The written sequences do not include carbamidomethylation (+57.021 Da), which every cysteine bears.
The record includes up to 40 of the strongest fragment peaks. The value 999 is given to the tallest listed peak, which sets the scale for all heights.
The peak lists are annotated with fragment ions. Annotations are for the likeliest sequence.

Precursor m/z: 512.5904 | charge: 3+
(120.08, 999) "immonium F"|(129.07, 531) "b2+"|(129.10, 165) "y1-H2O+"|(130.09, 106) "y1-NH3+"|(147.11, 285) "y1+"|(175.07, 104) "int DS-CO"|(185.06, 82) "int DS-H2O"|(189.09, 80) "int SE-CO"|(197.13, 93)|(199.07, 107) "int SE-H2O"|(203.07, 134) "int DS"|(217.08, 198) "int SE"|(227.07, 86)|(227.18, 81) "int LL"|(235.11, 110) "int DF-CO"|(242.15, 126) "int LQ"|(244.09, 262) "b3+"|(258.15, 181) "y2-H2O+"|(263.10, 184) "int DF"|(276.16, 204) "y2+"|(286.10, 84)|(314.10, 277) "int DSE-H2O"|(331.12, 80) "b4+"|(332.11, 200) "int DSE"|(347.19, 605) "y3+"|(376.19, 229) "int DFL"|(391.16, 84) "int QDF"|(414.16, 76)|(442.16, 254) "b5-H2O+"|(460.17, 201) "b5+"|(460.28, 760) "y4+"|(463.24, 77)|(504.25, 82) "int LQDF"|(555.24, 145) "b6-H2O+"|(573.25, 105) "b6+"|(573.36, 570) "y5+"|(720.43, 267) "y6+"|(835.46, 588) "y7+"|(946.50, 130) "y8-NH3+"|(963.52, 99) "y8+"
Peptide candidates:
  GADSELQDFLLAEK, probability 0.99
PTMs: none; Monoisotopic mass: 1534.7515 Da; Taxon: Trichoplusia ni; Neutral mass: 1534.749 Da

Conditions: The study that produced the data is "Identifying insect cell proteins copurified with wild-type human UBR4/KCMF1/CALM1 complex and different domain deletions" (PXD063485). The sample comes from Trichoplusia ni. The digest was prepared with trypsin. Acquisition details: instrument Orbitrap Exploris 480, fragmentation HCD.